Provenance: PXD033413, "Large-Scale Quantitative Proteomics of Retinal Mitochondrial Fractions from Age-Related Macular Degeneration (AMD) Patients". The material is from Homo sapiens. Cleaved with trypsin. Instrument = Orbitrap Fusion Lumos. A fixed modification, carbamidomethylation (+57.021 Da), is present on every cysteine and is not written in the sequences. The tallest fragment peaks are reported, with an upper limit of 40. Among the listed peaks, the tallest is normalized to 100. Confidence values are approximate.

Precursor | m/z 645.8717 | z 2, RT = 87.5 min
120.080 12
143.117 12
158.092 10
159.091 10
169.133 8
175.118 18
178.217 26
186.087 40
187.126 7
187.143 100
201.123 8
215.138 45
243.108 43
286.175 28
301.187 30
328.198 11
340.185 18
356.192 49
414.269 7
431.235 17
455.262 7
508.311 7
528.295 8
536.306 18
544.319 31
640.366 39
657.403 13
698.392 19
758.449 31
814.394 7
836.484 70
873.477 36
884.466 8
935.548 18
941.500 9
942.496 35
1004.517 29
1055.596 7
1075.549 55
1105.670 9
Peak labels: 158.092: a2 | 186.087: b2 | 243.108: b3 | 301.187: y3 | 328.198: a4 | 340.185: internal-PEL | 356.192: b4 | 414.269: y4 | 455.262: b5 | 536.306: internal-PVPEL | 640.366: y6 | 836.484: y8 | 935.548: y9 | 1105.670: y11
Leading candidate: NAGLVPVPELPGK 0.99
Chemical formula: C59H99N15O17
Error: -4.2 ppm
From protein: Sorting nexin-11 (SNX11, Q9Y5W9)
Taxon: Homo sapiens
Precursor neutral mass: 1289.729 Da
Order not fixed by the main ion series: N1-A2, P6-V7, P8-E9, P11-K13